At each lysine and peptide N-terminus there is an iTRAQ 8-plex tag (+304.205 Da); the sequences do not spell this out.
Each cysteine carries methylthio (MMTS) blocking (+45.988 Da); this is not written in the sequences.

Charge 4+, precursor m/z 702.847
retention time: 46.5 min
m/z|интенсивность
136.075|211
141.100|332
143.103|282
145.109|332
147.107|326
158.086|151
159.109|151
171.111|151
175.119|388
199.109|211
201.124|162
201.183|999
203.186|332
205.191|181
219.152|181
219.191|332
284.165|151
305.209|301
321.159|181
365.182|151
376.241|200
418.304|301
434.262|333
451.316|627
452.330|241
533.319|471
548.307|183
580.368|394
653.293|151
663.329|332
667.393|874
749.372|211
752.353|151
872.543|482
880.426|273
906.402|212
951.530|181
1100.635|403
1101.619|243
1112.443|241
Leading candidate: ENDENCGPTTTVFVGNISEK
Probability correct: 90%
Molecular formula: C104[13C]14H190N30[15N]2O42S2; Monoisotopic mass: 2807.3567 Da; Share of listed intensity explained: 28%; Taxon: Homo sapiens; Neutral mass: 2807.359 Da; Residues whose order the peaks leave open: E4-N5, C6-G7, P8-V14, G15-I17
Fragment assignments: b1 434.262, y1 451.316, b2 548.307, y2 580.368, b3 663.329, y3 667.393, b5 906.402, y6 951.530, b7 1112.443

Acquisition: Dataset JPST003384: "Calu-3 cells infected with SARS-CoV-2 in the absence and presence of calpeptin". The material is from Homo sapiens. Sample details: strain: Calu-3; material: cells. Cleavage enzyme: trypsin. The instrument used was TripleTOF 5600.